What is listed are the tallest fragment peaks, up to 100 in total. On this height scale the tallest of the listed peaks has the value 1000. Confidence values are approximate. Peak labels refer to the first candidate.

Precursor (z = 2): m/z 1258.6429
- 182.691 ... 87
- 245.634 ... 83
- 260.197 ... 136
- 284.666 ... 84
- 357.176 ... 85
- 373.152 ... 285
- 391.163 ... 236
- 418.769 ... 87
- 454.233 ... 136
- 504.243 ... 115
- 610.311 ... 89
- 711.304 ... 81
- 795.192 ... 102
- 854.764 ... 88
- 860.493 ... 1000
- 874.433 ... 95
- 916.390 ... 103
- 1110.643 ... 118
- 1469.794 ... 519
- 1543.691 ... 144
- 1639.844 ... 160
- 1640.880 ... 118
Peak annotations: y2 at 260.197, y7 at 860.493, y9 at 1110.643, y12 at 1469.794, b3 at 391.163, b4 at 504.243, b13 at 1543.691, b3-H2O at 373.152, b8-H2O at 916.390, internal-ENL at 357.176, internal-IPEN at 454.233
Match: EFNLQNMGLPDFHIPENLFLK
P(correct): 90%
Next best: none close
Modifications: none | Elemental formula: C117H174N28O32S | Mass error: +5.7 ppm | Matched intensity: 73% | Bonds covered: 7 of 20

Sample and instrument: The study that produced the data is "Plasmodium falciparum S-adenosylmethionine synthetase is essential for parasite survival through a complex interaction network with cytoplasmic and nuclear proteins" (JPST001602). Sample details: organism: Plasmodium falciparum; strain: NF54; extract: streptavidin pull-down of biotinylated proteins; method: nanoLC-MS/MS Orbitrap Exploris 480 DDA positive mode. Digested with trypsin. Ion dissociation was performed by HCD.